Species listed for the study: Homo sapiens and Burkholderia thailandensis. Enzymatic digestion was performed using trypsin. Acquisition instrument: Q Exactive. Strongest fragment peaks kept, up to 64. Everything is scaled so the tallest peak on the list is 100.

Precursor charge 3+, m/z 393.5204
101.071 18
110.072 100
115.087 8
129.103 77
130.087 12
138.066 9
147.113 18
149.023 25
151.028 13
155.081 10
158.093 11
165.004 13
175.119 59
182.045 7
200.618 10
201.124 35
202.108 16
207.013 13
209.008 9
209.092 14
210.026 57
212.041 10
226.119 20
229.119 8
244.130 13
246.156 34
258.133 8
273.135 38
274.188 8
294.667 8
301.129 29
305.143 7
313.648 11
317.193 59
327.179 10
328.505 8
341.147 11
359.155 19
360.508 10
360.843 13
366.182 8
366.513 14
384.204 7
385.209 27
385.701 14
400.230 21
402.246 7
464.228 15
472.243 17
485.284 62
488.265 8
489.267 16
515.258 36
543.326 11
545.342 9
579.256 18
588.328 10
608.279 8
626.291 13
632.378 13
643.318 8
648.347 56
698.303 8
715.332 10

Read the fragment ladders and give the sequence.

The precursor sits at m/z 393.5204 with charge 3+, so the neutral mass is 1177.539 Da.

Starting from water plus a proton (19.018), the y series reads from the C-terminus:
y1 175.119: +156.101 = R
y2 246.156: +71.037 = A
y3 317.193: +71.037 = A
y4 464.228: +147.035 = M(+15.99)
y5 579.256: +115.028 = D
Step from the last y ion to MH+: 599.29 = a gap, left open

Series: b; read from: N-terminus; start: a proton (1.007):
b2 244.130: +243.123 = a gap consistent with D + K, or R + S
b3 359.155: +115.025 = D
b4 472.243: +113.088 = L/I
b6 715.332: +243.089 = a gap consistent with D + Q, or E + N, or G + W

From b 472.243, y 579.256 and the neutral mass: 128.05 = Q

Partial sequence: [243.123 Da]DLQDM[Oxidation]AAR. Read L as L or I.

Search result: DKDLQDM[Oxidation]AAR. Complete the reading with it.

DK accounts for the 243.123 gap (calc. 243.122).
Whole peptide: calculated 1177.540 Da, measured 1177.539.

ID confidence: almost certain, 99%
Peak identities: 175.119 = y1+, 246.156 = y2+, 317.193 = y3+, 464.228 = y4+, 579.256 = y5+, 244.130 = b2+, 359.155 = b3+, 472.243 = b4+, 715.332 = b6+, 158.093 = y1-NH3+, 400.230 = y4-CH4SO+, 515.258 = y5-CH4SO+, 643.318 = y6-CH4SO+, 226.119 = b2-H2O+, 341.147 = b3-H2O+, 698.303 = b6-NH3+, 101.071 = imm Q